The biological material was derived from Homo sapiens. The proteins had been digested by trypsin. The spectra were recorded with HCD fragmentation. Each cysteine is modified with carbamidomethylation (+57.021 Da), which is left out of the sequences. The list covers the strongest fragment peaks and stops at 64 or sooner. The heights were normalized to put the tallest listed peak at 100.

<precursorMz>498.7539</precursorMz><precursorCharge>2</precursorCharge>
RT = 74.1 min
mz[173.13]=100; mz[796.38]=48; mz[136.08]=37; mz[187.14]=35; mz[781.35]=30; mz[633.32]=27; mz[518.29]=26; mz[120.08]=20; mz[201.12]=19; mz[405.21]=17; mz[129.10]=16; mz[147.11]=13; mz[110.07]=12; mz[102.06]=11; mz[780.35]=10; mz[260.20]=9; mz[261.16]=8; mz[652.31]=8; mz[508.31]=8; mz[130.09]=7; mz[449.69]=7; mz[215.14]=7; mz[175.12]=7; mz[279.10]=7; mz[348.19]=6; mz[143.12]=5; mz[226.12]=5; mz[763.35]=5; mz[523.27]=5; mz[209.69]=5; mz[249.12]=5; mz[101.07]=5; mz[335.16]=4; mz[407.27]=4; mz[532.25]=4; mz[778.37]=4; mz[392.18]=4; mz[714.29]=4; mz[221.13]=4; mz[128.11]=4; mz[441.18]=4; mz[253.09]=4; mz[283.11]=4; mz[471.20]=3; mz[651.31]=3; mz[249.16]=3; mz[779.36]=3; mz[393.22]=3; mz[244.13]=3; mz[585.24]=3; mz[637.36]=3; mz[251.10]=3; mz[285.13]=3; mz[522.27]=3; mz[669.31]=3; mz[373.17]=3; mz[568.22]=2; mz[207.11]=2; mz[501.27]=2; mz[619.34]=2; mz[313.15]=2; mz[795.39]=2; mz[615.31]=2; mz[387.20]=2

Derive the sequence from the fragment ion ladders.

From precursor m/z 498.7539 and charge 2+, the neutral mass comes to 995.493 Da.

The y ions, taken from the C-terminus, build up from water plus a proton (19.018):
y1 147.11: +128.09 = K
y2 261.16: +114.05 = N
y3 348.19: +87.03 = S
y4 405.21: +57.02 = G
y5 518.29: +113.08 = L/I
y6 633.32: +115.03 = tentatively D
y7 796.38: +163.06 = Y
From the end of the y ladder to the whole peptide (MH+): 200.12 = a gap that could be L/I + S, or T + V

Combined: <200.12>Y<115.03>LGSNK. These steps give only the mass of each gap. Any L could be I.

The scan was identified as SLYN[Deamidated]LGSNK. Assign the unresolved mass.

200.12: SL, 200.116 by calculation
115.03: N[Deamidated], 115.027 by calculation
Peptide mass: 995.492 Da (calculated).

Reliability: 99%
Peak assignments: 147.11 -> y1 +K | 261.16 -> y2 +N | 348.19 -> y3 +S | 405.21 -> y4 +G | 518.29 -> y5 +L | 633.32 -> y6 +N[Deamidated] | 796.38 -> y7 +Y | 201.12 -> b2 +SL | 129.10 -> y1-H2O | 130.09 -> y1-NH3 | 244.13 -> y2-NH3 | 387.20 -> y4-H2O | 501.27 -> y5-NH3 | 615.31 -> y6-H2O | 778.37 -> y7-H2O | 779.36 -> y7-NH3 | 173.13 -> a2 | 251.10 -> int. YN[Deamidated]-CO | 279.10 -> int. YN[Deamidated] | 373.17 -> int. N[Deamidated]LGS | 392.18 -> int. LYN[Deamidated] | 136.08 -> Y immonium